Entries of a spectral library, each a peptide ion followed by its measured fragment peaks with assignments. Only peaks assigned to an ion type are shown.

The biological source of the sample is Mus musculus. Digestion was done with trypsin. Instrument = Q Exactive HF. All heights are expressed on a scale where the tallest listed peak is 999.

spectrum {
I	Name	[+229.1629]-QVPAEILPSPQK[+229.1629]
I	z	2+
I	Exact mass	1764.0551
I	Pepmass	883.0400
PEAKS
169.097	51 = int(PA)
226.119	24 = int(PQ)
230.170	508 = intact tag
298.140	182 = int(PAE)
330.234	254 = a1
358.229	999 = b1
376.276	202 = y1
397.208	24 = int(VPAE)
411.224	125 = int(PAEI)
429.303	208 = a2
457.298	457 = b2
504.335	29 = y2
524.310	38 = int(PAEIL)
601.388	490 = y3
625.387	48 = b4
688.420	93 = y4
726.435	47 = a5
754.431	240 = b5
767.463	26 = y5-H2O
785.473	538 = y5
839.521	25 = a6
867.515	124 = b6
898.557	113 = y6
980.600	79 = b7
1011.644	20 = y7
1308.775	61 = y10
}
Reliability: very high, 99%

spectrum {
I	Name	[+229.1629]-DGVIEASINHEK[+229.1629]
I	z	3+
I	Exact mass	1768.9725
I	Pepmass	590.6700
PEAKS
102.056	167 = E immonium
110.072	999 = H immonium
230.170	849 = intact tag
252.109	71 = int(NH)
321.693	173 = y3++
345.197	132 = b1
376.276	838 = y1
402.219	145 = b2
473.292	224 = a3
487.306	145 = y2-H2O
501.287	722 = b3
505.319	625 = y2
614.372	560 = b4
642.378	219 = y3
715.420	75 = a5
739.393	99 = y4-NH3
743.415	655 = b5
756.419	128 = y4
814.452	320 = b6
873.486	77 = a7
883.470	221 = b7-H2O
901.482	287 = b7
}
Reliability: very high, 99%

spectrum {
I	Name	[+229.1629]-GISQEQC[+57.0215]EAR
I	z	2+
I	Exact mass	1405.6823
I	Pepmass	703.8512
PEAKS
101.072	120 = Q immonium
102.056	158 = E immonium
112.087	129 = R-NH3 immonium
133.043	176 = C(cam) immonium
158.093	343 = y1-NH3
175.119	989 = y1
229.130	142 = y2-NH3
230.171	999 = intact tag
246.156	874 = y2
259.197	133 = a1
272.070	119 = int(C[+57.0215]E-H2O)
287.192	598 = b1
290.081	196 = int(C[+57.0215]E)
372.281	438 = a2
400.277	418 = b2
487.309	311 = b3
535.231	112 = y4
587.371	161 = a4
615.369	475 = b4
663.288	362 = y5
716.418	238 = a5
744.412	591 = b5
792.332	107 = y6
844.474	130 = a6
872.470	341 = b6
1004.501	133 = a7
1007.425	390 = y8
1032.502	142 = b7
1133.544	127 = a8
1161.535	137 = b8
}
Reliability: very high, 99%

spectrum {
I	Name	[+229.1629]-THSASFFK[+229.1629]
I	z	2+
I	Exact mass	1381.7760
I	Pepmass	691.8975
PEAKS
110.072	83 = H immonium
230.170	999 = intact tag
303.223	66 = a1
331.218	96 = b1
376.276	241 = y1
468.277	51 = b2
523.344	82 = y2
555.309	55 = b3
626.346	43 = b4
670.414	45 = y3
713.378	43 = b5
757.444	56 = y4
828.479	46 = y5
915.516	58 = y6
}
Reliability: very high, 99%